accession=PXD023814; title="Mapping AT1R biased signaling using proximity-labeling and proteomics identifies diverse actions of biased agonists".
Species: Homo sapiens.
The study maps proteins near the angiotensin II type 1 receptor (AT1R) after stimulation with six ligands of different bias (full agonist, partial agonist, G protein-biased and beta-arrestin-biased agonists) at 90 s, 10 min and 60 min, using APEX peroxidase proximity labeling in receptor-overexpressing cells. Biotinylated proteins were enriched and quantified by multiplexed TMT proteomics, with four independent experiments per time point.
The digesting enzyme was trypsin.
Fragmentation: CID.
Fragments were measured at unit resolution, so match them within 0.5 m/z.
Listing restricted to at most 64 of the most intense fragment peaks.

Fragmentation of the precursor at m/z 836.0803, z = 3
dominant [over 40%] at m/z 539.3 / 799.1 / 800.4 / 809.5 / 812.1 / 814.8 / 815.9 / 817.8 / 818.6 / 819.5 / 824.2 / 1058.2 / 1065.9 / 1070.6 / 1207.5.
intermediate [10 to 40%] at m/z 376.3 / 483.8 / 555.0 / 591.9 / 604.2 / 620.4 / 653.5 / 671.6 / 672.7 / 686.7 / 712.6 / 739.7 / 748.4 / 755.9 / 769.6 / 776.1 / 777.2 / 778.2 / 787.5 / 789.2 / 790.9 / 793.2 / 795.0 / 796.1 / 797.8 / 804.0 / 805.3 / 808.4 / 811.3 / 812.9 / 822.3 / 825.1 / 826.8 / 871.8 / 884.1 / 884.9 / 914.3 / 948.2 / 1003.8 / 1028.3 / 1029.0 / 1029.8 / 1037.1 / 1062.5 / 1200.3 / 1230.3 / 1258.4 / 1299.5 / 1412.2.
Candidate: (tmt)-ASGPNAWDTAVHDASEEYK(tmt)
Conf.: 0.99
Competing matches: nothing close
Modifications: a TMT 6/10/11-plex tag on the N-terminus and a TMT 6/10/11-plex tag on K19
Molecular formula: C104[13C]8H166N26[15N]2O37
Cleavages seen: 7 of 18
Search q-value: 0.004
From protein: Transmembrane protein 222 (TMEM222, Q9H0R3)
Residues: 115-133
Organism: Homo sapiens
Measured neutral mass: 2505.219 Da
Specificity: one end was not made by the enzyme
Annotation:
y1: 376.3
y2: 539.3
b10-H2O^2: 591.9
y11^2: 739.7
y12^2: 797.8
b14^2: 812.1
b8: 1028.3
b18^2: 1065.9
y7: 1070.6
y8: 1207.5
b11: 1299.5